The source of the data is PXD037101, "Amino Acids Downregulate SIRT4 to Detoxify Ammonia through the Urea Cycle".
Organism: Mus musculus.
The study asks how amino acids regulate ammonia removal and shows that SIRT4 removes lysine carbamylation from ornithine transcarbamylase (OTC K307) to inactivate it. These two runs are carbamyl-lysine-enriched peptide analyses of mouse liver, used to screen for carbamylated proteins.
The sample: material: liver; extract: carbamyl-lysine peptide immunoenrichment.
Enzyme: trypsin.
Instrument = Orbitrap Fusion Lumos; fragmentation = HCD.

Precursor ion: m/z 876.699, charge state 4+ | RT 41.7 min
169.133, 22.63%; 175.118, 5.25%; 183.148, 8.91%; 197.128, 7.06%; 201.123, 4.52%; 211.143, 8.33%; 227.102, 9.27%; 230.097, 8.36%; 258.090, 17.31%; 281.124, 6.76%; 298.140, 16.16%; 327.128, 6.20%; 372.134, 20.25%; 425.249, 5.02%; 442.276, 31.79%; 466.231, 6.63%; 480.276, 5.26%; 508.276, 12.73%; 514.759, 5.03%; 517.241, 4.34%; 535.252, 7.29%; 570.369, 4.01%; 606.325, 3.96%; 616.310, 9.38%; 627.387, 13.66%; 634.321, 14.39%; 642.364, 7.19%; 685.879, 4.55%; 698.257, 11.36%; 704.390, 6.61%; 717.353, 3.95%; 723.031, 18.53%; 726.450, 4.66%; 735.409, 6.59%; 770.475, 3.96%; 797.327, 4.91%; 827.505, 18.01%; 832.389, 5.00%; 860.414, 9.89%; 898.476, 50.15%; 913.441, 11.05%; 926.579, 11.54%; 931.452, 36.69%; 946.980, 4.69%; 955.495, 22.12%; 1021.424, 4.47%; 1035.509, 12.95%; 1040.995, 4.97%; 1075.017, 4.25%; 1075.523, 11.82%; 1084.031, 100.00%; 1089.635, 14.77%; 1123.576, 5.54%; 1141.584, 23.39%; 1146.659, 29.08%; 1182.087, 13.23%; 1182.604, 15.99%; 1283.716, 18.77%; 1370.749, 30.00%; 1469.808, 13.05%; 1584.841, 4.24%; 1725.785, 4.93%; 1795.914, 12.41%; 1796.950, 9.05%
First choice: VTGTQFPEAPLPVPC[Carbamidomethyl]NPNDVSHGYVTVK[Carbamidomethyl]PGIR (leaning, 70%)
Neutral mass: 3502.767 Da
Peaks accounted for: 169.133 -> internal-PV-CO; 175.118 -> y1; 183.148 -> internal-PL-CO; 197.128 -> internal-PV; 201.123 -> b2; 211.143 -> internal-PL; 227.102 -> internal-PE; 258.090 -> internal-PC[Carbamidomethyl]; 298.140 -> internal-PEA; 327.128 -> internal-PND; 372.134 -> internal-PC[Carbamidomethyl]N; 425.249 -> y4-NH3; 442.276 -> y4; 508.276 -> internal-PEAPL; 606.325 -> a6; 616.310 -> b6-H2O; 627.387 -> y5; 634.321 -> b6; 642.364 -> y11(2+); 685.879 -> y12(2+); 698.257 -> internal-PC[Carbamidomethyl]NPND; 723.031 -> y19(3+); 726.450 -> y6; 735.409 -> y13(2+); 827.505 -> y7; 860.414 -> b8; 898.476 -> y16(2+); 913.441 -> b9-H2O; 926.579 -> y8; 931.452 -> b9; 946.980 -> y17-NH3(2+); 955.495 -> y17(2+); 1035.509 -> y18(2+); 1075.017 -> y19-H2O(2+); 1075.523 -> y19-NH3(2+); 1084.031 -> y19(2+); 1089.635 -> y9; 1123.576 -> b11-H2O; 1141.584 -> b11; 1146.659 -> y10; 1182.087 -> y21(2+); 1283.716 -> y11; 1370.749 -> y12; 1469.808 -> y13; 1584.841 -> y14; 1795.914 -> y16